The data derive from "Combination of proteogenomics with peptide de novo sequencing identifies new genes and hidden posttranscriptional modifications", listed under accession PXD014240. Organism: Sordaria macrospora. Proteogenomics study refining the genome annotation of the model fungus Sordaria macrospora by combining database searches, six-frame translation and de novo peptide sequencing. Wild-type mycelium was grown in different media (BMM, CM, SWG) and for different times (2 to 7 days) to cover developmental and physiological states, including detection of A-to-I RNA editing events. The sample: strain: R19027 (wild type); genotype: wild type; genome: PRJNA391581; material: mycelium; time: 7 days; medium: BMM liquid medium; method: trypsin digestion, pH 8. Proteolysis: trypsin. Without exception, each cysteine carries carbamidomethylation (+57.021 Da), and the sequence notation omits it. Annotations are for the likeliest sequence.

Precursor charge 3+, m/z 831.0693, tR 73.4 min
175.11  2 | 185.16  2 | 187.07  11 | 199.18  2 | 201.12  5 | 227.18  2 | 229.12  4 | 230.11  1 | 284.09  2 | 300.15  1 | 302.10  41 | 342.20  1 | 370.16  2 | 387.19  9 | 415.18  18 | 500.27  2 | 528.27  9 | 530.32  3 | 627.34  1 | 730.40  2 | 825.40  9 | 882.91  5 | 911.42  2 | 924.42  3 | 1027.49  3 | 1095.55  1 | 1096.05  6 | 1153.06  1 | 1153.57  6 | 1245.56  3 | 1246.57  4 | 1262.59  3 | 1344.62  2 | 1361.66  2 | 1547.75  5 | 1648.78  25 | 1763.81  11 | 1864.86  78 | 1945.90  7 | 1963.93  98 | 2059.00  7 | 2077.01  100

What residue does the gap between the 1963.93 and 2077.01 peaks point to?
The two peaks differ by 113.08; this matches leucine or isoleucine (L/I), residue mass 113.08.

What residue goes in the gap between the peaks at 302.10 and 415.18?
They sit 113.08 apart, and that matches leucine or isoleucine (L/I) (residue mass 113.08).

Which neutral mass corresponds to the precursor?
Neutral mass: 2490.186 Da; formula: (m/z − 1.00728) × 3.

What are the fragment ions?
187.07 [b2+], 199.18 [int IL-CO], 201.12 [int VT], 227.18 [int IL], 229.12 [int DI], 284.09 [b3-H2O+], 300.15 [int ADI], 302.10 [b3+], 342.20 [int DIL], 387.19 [a4+], 415.18 [b4+], 500.27 [a5+], 528.27 [b5+], 530.32 [y4+], 627.34 [b6+], 730.40 [y6+], 825.40 [precursor-NH3+++], 924.42 [y16-NH3++], 1027.49 [y9-NH3+], 1095.55 [y19++], 1153.06 [y20++], 1245.56 [y11-NH3+], 1246.57 [y11-NH3+ 13C], 1262.59 [y11+], 1344.62 [y12-NH3+], 1361.66 [y12+], 1547.75 [y13+], 1648.78 [y14+], 1763.81 [y15+], 1864.86 [y16+], 1963.93 [y17+], 2059.00 [y18-H2O+], 2077.01 [y18+]

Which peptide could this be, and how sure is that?
1. DADILVTDTWVSMGQEAEAQRR [0.99]

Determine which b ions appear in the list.
b2, b3, b4, b5 and b6.

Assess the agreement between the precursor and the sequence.
m/z calculated: 831.0676. Resulting error: +2.1 ppm.